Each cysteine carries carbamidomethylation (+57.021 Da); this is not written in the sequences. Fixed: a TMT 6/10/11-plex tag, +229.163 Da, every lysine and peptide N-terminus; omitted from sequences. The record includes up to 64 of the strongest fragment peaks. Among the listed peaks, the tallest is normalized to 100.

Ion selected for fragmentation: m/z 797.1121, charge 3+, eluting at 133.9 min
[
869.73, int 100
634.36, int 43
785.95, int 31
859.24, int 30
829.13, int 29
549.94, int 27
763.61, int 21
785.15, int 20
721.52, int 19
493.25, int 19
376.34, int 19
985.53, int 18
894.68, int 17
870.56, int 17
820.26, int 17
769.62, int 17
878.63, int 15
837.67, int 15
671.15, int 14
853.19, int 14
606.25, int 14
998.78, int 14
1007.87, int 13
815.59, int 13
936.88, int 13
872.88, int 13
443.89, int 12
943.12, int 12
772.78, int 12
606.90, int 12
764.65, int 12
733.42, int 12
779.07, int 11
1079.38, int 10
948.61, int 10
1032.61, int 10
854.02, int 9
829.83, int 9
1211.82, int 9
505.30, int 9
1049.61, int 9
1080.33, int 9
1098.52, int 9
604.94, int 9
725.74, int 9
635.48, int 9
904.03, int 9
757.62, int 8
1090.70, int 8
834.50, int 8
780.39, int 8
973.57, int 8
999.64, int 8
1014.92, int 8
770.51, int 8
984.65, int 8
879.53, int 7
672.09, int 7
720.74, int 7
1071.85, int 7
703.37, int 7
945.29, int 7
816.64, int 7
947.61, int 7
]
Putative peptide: AATVENAVLLETNTVEEK
Confidence in the match: 99%
Not ruled out: nothing close
Modified residues: only the fixed ones; Molecular formula: C98[13C]8H179N23[15N]2O36; Calculated mass: 2388.3154 Da; Error: -0.4 ppm; Share of listed intensity explained: 48%; Bond coverage: 11 of 17; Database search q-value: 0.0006; Protein's organism: Homo sapiens
Labelled peaks: y1 (376.34); y2 (505.30); b9++ (549.94); y3 (634.36); y3 M+1 (635.48); b11++ (671.15); y10++ (703.37); b12++ (721.52); y4 (733.42); b13-H2O++ (769.62); b6 (815.59); b14++ (829.13); y5 (834.50); b15-H2O++ (869.73); b15++ (878.63); b16++ (943.12); y6 (948.61); b8 (985.53); b17-H2O++ (998.78); b17++ (1007.87); y7-NH3 (1032.61); y7 (1049.61); b9 (1098.52); b10 (1211.82)

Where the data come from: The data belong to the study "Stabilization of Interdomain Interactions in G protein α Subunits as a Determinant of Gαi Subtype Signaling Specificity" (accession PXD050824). In terms of species, the sample is from Homo sapiens. For digestion, trypsin was used. Instrument and fragmentation method: Orbitrap Fusion, CID. MS2 resolution: low (0.5 m/z tolerance).